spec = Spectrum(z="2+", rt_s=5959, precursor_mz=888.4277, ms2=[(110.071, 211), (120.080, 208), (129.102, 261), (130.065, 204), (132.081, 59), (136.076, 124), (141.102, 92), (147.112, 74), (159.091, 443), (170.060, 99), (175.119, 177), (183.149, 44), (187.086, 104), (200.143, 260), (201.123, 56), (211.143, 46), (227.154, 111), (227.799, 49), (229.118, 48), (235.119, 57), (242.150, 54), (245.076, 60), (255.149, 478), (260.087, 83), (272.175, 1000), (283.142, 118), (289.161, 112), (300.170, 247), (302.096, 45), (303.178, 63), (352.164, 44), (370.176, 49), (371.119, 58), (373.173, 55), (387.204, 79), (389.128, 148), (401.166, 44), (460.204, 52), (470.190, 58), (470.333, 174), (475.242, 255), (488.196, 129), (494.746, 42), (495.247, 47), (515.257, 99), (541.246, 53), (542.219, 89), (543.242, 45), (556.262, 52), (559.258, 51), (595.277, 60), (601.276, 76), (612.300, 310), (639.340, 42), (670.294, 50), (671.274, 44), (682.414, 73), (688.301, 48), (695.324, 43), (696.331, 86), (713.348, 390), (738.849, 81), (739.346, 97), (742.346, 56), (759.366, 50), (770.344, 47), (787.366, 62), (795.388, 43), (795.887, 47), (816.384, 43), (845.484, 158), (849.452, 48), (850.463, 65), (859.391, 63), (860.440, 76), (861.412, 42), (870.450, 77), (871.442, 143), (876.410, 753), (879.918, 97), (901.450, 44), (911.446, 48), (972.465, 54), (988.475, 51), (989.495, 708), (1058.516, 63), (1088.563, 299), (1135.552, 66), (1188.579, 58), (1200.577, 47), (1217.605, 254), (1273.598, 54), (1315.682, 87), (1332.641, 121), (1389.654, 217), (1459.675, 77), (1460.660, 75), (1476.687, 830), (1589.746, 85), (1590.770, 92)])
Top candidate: WLSGDEVIYTHWNR - 99%
Modifications: none; Formula: C82H114N22O23; Precursor mass error: -1.1 ppm; Intensity explained: 60%; Cleavages seen: 13 of 13; Residues the ladder does not order: none
Ion assignments: 110.071 (H immonium) | 136.076 (Y immonium) | 159.091 (W immonium) | 175.119 (y1) | 201.123 (LS internal) | 229.118 (EV internal) | 245.076 (DE internal) | 260.087 (SGD internal) | 272.175 (a2) | 289.161 (y2) | 300.170 (b2) | 302.096 (GDE internal) | 373.173 (LSGD internal) | 387.204 (b3) | 389.128 (SGDE internal) | 401.166 (GDEV internal) | 475.242 (y3) | 495.247 (y7(2+)) | 541.246 (b5-18) | 595.277 (y4-17) | 612.300 (y4) | 695.324 (y11(2+)) | 713.348 (y5) | 738.849 (y12(2+)) | 739.346 (y12(2+)+i) | 759.366 (a7) | 787.366 (b7) | 795.388 (y13(2+)) | 795.887 (y13(2+)+i) | 859.391 (y6-17) | 876.410 (y6) | 879.918 (parent-17(2+)) | 972.465 (y7-17) | 989.495 (y7) | 1088.563 (y8) | 1200.577 (y9-17) | 1217.605 (y9) | 1332.641 (y10) | 1389.654 (y11) | 1476.687 (y12)

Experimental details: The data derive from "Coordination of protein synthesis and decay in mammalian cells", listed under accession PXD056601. Material from Mus musculus was analysed. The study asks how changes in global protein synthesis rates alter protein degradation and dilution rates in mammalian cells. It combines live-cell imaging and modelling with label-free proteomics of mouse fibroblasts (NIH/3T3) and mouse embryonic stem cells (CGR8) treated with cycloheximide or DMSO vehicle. Enzyme: trypsin. Peptides were fragmented with HCD and the spectra were recorded on Orbitrap Exploris 480.